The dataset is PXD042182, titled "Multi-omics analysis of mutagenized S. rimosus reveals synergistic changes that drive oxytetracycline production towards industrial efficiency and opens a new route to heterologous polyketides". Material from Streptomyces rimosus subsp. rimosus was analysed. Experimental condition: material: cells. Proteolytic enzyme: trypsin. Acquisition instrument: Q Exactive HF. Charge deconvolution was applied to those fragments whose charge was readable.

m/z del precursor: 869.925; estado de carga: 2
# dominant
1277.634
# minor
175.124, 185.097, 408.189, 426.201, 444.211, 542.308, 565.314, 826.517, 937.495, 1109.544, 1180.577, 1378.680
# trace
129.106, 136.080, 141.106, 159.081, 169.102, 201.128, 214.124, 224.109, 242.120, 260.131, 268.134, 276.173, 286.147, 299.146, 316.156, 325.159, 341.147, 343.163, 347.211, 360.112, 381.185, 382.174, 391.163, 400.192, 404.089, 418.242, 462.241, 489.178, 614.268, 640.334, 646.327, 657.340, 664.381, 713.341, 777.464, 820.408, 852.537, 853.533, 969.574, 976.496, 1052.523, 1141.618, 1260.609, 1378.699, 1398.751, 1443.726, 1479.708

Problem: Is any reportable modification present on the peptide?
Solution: Yes, as follows: carbamidomethylation on C10.

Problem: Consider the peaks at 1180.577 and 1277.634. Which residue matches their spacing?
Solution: A gap of 97.057 fits proline (P), residue mass 97.053.

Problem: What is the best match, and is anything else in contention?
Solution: TGTTTPAGDC(cam)LVFAATR 99%

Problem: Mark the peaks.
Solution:
  418.242 y4
  565.314 y5
  664.381 y6
  777.464 y7
  937.495 y8
  1052.523 y9
  1109.544 y10
  1180.577 y11
  1277.634 y12
  1378.680 y13
  1260.609 y12-NH3
  343.163 b4-H2O
  444.211 b5-H2O
  341.147 PAGD internal

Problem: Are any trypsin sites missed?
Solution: It has none.

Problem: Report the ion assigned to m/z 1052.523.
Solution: m/z 1052.523 represents y9, namely the last 9 residues (DCLVFAATR), charge 1+.

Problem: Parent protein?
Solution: D-alanyl-D-alanine carboxypeptidase (SRIMR7_20560, A0ABY3Z2Q0), residues 258 to 274.